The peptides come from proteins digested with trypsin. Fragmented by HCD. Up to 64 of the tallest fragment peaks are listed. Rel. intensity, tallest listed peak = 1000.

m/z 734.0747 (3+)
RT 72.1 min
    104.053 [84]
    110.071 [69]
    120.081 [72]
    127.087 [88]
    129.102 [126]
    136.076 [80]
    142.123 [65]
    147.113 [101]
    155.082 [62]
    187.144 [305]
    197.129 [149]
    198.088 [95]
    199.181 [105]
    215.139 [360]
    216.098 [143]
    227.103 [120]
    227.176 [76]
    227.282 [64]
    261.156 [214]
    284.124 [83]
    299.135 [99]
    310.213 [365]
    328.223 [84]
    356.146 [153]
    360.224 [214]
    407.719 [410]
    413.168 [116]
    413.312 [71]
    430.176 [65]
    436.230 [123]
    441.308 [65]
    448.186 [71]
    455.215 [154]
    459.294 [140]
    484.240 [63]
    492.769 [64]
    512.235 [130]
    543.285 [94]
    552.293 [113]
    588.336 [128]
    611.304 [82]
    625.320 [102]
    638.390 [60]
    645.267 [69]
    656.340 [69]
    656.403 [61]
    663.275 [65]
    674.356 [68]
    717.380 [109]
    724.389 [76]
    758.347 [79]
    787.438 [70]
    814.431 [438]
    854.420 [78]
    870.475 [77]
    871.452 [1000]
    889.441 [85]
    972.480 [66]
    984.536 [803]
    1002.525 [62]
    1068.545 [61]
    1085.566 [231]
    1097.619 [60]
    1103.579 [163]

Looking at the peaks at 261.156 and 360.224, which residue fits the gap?
A difference of 99.068 is observed; it matches valine (V), residue mass 99.068.

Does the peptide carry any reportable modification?
Negative.

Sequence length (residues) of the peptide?
The peptide is 20 residues long.

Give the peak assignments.
y8 871.452
y9 984.536
y7 814.431
y7(2+) 407.719
b3-H2O 310.213
b2 215.139
a2 187.144
b10-H2O 1085.566
y3 360.224
y2 261.156
b10 1103.579
internal PEEV 455.215
internal PEE 356.146
b2-H2O 197.129
internal NT 216.098
y4 459.294
y5 588.336
y1-H2O 129.102
y8(2+) 436.230
internal PE 227.103
internal GPEE 413.168
y6 717.380
internal LI-CO 199.181
y1 147.113
internal NT-H2O 198.088
internal GP-CO 127.087
imm(M) 104.053
b3 328.223
internal GPE 284.124
y8-NH3 854.420
b8-H2O 870.475
internal LI 227.176
internal NTMT 448.186
a4 413.312
b7 787.438
b4 441.308
y9(2+) 492.769
internal GP 155.082
b9 1002.525
b6 656.403
y10 1097.619
b6-H2O 638.390

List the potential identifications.
ITLINTMTNTILGPEEVVNK (confidence 0.90)

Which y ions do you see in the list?
y1, y2, y3, y4, y5, y6, y7, y8, y9 and y10.

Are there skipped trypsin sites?
Count: 0.